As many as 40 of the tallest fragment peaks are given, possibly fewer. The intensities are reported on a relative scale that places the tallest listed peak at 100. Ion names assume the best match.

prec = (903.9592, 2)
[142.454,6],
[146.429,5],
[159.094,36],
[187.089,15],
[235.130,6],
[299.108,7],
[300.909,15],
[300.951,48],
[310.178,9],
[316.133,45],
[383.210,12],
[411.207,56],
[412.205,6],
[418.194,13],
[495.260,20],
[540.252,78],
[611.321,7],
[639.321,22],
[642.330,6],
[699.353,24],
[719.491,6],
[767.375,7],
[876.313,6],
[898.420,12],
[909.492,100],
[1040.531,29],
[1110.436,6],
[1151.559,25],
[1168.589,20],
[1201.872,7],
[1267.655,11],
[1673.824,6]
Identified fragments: 159.094 is immonium W | 310.178 is y2 | 316.133 is internal-WE | 383.210 is a3 | 411.207 is b3 | 495.260 is y4 | 540.252 is b4 | 611.321 is a5 | 639.321 is b5 | 642.330 is y5 | 699.353 is y6 | 767.375 is b6 | 898.420 is b7 | 909.492 is y8 | 1040.531 is y9 | 1151.559 is y10-NH3 | 1168.589 is y10 | 1267.655 is y11
Putative peptide: [-17.0265]-QLWEVQMPLGFGQYK
Posterior probability: 0.99
Also possible: none close
Modifications: cyclisation to pyroglutamate on the N-terminus | Chemical formula: C86H123N19O22S | Precursor error: +12.6 ppm | Intensity explained: 77% | Backbone bonds with an ion: 9 of 14 | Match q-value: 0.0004 | Measured neutral mass: 1805.904 Da

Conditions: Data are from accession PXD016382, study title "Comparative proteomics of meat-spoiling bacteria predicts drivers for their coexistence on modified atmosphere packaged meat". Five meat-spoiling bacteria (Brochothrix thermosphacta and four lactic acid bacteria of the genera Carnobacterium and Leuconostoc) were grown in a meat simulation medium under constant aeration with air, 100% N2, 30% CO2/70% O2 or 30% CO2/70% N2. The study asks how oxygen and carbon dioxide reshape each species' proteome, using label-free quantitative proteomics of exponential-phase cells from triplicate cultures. Sample conditions: material: bacterial cells; medium: meat simulation medium; time: exponential growth phase. The enzyme used for digestion was trypsin. Acquisition details: instrument Q Exactive HF-X, fragmentation HCD.